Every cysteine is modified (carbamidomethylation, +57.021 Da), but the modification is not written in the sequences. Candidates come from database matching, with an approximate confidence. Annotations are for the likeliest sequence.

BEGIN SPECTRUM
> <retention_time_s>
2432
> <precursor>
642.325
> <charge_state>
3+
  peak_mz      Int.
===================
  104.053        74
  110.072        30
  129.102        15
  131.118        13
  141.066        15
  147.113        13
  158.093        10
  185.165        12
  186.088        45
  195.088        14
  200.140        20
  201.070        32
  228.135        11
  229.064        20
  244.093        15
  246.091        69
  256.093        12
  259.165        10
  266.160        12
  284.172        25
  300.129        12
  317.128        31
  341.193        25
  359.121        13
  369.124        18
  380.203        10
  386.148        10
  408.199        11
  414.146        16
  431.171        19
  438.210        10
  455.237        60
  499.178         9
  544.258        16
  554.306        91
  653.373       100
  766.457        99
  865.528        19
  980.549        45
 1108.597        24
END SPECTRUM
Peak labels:
* 104.053 = Imm-M
* 110.072 = Imm-H
* 129.102 = y1-H2O
* 147.113 = y1
* 158.093 = int NA-CO
* 186.088 = int NA
* 195.088 = int GH
* 200.140 = int NI-CO
* 228.135 = int NI
* 229.064 = b2-NH3
* 244.093 = int DGA
* 246.091 = b2
* 266.160 = y2-H2O
* 284.172 = y2
* 300.129 = int NAN
* 317.128 = b3
* 341.193 = y3
* 359.121 = int DGAD
* 408.199 = int VNGH
* 414.146 = b4-NH3
* 431.171 = b4
* 438.210 = y4-NH3
* 455.237 = y4
* 544.258 = b5
* 554.306 = y5
* 653.373 = y6
* 766.457 = y7
* 865.528 = y8
* 980.549 = y9
Candidate peptides:
- MNANIGTDGADVLVVNGHK 99%
Mods: none | Calculated monoisotopic mass: 1923.9473 Da | Matched intensity: 85% | Residues whose order the peaks leave open: M1-N2, G6-A10

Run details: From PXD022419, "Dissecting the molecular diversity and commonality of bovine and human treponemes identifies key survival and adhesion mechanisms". Recorded for this sample: organism: Treponema pedis; material: cell pellet. Protease for the digest: trypsin. The instrument was Q Exactive.